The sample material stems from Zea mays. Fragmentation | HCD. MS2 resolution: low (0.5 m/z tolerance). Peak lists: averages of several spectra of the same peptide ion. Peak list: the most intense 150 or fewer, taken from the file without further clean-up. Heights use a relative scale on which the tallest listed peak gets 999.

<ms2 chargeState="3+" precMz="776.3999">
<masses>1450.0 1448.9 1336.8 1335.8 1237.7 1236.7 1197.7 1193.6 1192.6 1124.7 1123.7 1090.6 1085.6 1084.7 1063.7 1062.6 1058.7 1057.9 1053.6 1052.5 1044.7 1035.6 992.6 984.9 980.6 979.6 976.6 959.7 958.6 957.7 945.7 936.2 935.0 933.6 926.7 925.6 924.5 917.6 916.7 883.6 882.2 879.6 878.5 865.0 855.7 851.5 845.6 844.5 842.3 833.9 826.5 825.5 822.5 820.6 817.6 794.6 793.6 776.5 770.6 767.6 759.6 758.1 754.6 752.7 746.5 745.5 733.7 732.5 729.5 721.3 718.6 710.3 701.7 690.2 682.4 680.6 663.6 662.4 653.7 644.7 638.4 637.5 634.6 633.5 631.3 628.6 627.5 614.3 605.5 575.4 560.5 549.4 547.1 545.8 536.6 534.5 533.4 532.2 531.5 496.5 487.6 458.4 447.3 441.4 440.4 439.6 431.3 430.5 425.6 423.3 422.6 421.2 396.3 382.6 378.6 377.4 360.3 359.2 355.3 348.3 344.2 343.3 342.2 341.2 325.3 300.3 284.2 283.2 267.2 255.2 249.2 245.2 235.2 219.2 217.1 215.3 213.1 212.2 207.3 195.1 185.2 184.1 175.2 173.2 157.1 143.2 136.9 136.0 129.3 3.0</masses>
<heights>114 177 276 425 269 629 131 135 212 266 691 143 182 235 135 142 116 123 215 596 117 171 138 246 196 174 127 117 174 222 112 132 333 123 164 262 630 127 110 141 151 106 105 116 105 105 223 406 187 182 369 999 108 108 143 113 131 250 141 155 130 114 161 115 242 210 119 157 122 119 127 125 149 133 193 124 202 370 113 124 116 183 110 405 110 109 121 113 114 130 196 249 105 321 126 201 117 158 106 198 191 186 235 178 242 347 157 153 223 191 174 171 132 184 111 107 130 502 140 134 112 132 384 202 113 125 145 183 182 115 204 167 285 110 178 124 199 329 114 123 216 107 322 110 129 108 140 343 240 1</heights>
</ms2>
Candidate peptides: {"NPFVGEPHLVLAQ(deam)VYLNMER": "55%", "N(deam)PFVGEPHLVLAQVYLNMER": "45%"}
Marked peaks, assuming the first:
- 175.2: y(1)
- 549.4: y(4)
- 662.4: y(5)
- 825.5: y(6)
- 924.5: y(7)
- 1053.6: y(8)
- 1124.7: y(9)
- 212.2: b(2)
- 359.2: b(3)
- 458.4: b(4)
- 878.5: b(8)
- 496.5: b(9) 2+
- 1090.6: b(10)
- 545.8: b(10) 2+
- 157.1: y(1)-H2O
- 1035.6: y(8)-H2O
- 195.1: b(2)-NH3
- 341.2: b(3)-H2O
- 342.2: b(3)-NH3
- 184.1: a(2)
- 360.3: b(3) 13C
- 663.6: y(5) 13C
- 826.5: y(6) 13C
- 925.6: y(7) 13C